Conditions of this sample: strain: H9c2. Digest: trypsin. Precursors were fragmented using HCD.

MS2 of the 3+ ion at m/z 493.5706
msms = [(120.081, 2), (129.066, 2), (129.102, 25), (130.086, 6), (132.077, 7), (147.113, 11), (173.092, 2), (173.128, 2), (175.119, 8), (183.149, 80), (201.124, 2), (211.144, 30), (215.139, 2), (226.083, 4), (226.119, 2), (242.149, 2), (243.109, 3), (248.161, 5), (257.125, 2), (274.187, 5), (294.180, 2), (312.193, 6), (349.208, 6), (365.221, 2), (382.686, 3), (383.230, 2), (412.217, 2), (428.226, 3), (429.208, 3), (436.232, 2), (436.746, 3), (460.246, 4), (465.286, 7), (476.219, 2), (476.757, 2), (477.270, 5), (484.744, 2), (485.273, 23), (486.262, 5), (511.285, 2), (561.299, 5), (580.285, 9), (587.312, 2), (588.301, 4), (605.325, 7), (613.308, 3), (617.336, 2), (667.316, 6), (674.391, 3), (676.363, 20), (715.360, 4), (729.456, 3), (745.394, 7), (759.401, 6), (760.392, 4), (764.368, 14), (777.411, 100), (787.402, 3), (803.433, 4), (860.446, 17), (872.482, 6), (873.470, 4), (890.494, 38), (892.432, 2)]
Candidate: NQTDKQPSGSFNR (confidence 0.90)
Formula: C60H95N21O23 | Explained intensity: 10% | Bond coverage: 7 of 12 | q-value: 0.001 | Residues the ladder does not order: N1-Q2, T3-K5, G9-S10, F11-N12
Marked peaks:
120.081	Imm-F
175.119	y(1)
226.083	b(2)-NH3
243.109	b(2)
382.686	y(7)^2
436.232	y(3)
580.285	y(5)
667.316	y(6)
764.368	y(7)
892.432	y(8)